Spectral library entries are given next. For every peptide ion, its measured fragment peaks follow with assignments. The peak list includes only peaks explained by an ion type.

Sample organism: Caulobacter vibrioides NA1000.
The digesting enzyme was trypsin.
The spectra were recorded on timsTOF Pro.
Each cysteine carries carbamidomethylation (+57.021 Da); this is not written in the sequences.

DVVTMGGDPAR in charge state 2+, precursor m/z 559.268
314.167	112	b(3)
326.179	50	y(3)-NH3
343.210	166	y(3)
352.161	61	y(7)++
397.206	150	b(4)-H2O
402.689	57	y(8)++
415.217	185	b(4)
515.254	118	y(5)
528.244	128	b(5)-H2O
550.762	26	precursor-NH3++
572.277	999	y(6)
703.315	585	y(7)
804.365	940	y(8)
886.401	26	y(9)-NH3
903.433	333	y(9)
Certainty: secure

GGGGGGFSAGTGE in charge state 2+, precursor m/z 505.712
286.110	179	b(5)
306.134	227	y(3)
317.140	235	int(SAGT)
325.125	350	b(6)-H2O
343.132	725	b(6)
345.135	731	y(4)-H2O
363.148	298	y(4)
416.176	348	y(5)-H2O
434.187	689	y(5)
472.197	181	b(7)-H2O
490.200	364	b(7)
503.214	649	y(6)-H2O
521.222	438	y(6)
559.234	876	b(8)-H2O
620.269	173	a(9)
630.260	372	b(9)-H2O
648.273	448	b(9)
687.279	999	b(10)-H2O
705.289	553	b(10)
788.326	257	b(11)-H2O
845.359	312	b(12)-H2O
Certainty: secure